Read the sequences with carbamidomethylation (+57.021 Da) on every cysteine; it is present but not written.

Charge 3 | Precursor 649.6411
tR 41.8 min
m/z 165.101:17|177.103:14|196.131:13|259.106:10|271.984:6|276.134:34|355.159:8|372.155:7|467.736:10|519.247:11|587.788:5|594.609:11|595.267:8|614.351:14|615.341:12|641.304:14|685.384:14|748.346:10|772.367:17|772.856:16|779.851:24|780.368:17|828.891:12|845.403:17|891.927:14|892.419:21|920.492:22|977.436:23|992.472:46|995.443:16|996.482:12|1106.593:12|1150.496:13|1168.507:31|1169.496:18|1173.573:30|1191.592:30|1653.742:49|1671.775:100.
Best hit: FQQDDAHIFCAPEQIK [0.90]
Molecular formula: C86H127N23O27S | Calculated monoisotopic mass: 1945.8992 Da | Share of listed intensity explained: 41% | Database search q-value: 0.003
Fragment annotation: 614.351 y5; 685.384 y6; 845.403 y7; 992.472 y8; 772.367 y13^2; 1671.775 y14; 276.134 b2; 1653.742 y14-18; 259.106 b2-17; 355.159 int. PEQ

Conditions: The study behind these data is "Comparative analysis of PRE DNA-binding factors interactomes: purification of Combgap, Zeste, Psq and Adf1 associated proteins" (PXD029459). Sample source (organism): Drosophila melanogaster. Experimental condition: strain: S2 cells; material: nuclear extract; extract: immunoprecipitation eluate. For digestion, trypsin was used. Recorded on Orbitrap Fusion Lumos.